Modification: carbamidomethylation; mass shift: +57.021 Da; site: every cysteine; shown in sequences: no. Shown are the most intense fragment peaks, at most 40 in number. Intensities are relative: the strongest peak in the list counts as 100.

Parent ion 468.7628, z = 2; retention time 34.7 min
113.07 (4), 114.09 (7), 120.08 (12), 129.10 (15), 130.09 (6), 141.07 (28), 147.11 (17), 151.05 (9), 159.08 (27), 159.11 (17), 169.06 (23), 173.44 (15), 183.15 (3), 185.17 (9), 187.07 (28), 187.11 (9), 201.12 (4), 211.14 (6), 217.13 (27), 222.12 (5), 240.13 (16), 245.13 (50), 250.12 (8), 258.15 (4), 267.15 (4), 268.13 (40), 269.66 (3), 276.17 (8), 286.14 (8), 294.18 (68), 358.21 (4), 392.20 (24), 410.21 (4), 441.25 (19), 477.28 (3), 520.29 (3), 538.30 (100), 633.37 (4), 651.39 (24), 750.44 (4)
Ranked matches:
- (ac)-GSVIPFFK | fairly high, 85%
Modifications: acetylation on the N-terminus
Formula: C47H69N9O11
Monoisotopic mass: 935.5117 Da
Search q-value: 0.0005
Source protein: UDP-N-acetylglucosamine 4,6-dehydratase (pseB, D5RFG3)
Species: Fusobacterium nucleatum
Precursor neutral mass: 935.511 Da
Residues whose order the peaks leave open: G1-S2
Ion assignments:
113.07 4 n/a
114.09 7 n/a
120.08 12 imm F
129.10 15 y1-H2O
130.09 6 y1-NH3
141.07 28 n/a
147.11 17 y1
151.05 9 n/a
159.08 27 a2
159.11 17 internal SV-CO
169.06 23 b2-H2O
173.44 15 n/a
183.15 3 internal IP-CO
185.17 9 n/a
187.07 28 b2
187.11 9 internal SV
201.12 4 n/a
211.14 6 internal IP
217.13 27 internal PF-CO
222.12 5 n/a
240.13 16 n/a
245.13 50 internal PF
250.12 8 n/a
258.15 4 a3
267.15 4 n/a
268.13 40 b3-H2O
269.66 3 y4++
276.17 8 y2-H2O
286.14 8 b3
294.18 68 y2
358.21 4 internal IPF
392.20 24 internal PFF
410.21 4 n/a
441.25 19 y3
477.28 3 n/a
520.29 3 y4-H2O
538.30 100 y4
633.37 4 n/a
651.39 24 y5
750.44 4 n/a

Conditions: Material from Fusobacterium nucleatum subsp. nucleatum ATCC 23726 was analysed. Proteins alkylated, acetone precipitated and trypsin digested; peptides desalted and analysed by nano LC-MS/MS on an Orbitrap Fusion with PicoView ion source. Conditions of this sample: strain: ATCC 23726. The digestion used trypsin. Instrument: Orbitrap Fusion, HCD.